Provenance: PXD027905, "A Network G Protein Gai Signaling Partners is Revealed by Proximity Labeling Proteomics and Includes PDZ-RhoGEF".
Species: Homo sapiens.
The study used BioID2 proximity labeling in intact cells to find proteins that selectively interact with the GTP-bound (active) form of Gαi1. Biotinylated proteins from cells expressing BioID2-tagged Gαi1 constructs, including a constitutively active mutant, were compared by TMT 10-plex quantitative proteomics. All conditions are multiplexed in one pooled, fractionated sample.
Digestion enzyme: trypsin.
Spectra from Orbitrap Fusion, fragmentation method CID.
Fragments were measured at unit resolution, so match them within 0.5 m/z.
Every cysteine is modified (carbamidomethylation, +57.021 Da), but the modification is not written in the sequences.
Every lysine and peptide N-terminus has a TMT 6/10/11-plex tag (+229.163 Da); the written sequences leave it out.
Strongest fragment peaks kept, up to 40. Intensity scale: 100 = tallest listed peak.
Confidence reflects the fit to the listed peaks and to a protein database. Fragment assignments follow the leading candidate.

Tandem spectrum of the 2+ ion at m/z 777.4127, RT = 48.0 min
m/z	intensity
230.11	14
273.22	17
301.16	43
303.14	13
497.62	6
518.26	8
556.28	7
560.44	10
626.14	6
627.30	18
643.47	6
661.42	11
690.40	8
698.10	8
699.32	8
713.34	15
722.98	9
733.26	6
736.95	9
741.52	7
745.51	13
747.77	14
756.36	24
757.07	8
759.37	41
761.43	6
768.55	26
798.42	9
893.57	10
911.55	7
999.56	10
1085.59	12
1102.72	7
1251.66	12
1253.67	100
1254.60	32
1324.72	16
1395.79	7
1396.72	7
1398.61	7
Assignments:
ion	m/z
a_1	273.22
b_1	301.16
y_3	303.14
b_4	556.28
y_5	560.44
y_12²⁺	627.30
b_5	643.47
y_6	661.42
b_12²⁺	690.40
b_6	756.36
precursor-H2O²⁺	768.55
y_7	798.42
b_7	893.57
y_8	911.55
y_10	1085.59
b_10	1251.66
y_12	1253.67
y_12 iso1	1254.60
Proposed sequence: APASSLHTQEAGR
ID confidence: 0.99
Modifications: only the fixed ones; Elemental formula: C62[13C]4H109N20[15N]O22; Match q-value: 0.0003; Organism: Homo sapiens; Order not shown by the fragments: P2-A3, Q9-E10, A11-G12